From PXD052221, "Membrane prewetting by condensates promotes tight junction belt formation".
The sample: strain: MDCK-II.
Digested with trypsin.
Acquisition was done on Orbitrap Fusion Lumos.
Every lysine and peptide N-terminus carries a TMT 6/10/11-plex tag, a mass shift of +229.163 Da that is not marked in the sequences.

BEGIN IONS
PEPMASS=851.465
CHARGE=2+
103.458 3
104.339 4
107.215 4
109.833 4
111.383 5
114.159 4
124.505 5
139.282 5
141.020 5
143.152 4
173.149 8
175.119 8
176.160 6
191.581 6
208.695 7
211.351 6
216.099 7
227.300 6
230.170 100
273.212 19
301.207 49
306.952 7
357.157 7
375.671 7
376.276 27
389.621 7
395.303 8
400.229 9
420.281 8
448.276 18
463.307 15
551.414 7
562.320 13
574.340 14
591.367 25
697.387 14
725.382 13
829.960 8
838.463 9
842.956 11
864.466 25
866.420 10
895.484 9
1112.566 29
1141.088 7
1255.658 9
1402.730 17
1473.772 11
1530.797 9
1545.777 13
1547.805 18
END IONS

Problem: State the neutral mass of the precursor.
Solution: 1700.915 Da, from (m/z − 1.00728) × 2.

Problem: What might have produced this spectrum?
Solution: {"AFGGYLGTDQSK": 0.99}

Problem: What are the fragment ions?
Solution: y1 = 376.276; y2 = 463.307; y3 = 591.367; y6 = 864.466; b1 = 301.207; b2 = 448.276; b4 = 562.320; b5 = 725.382; b6 = 838.463; b7 = 895.484; y3-NH3 = 574.340; a1 = 273.212; a2 = 420.281; a5 = 697.387; precursor-NH3^2 = 842.956; intact tag = 230.170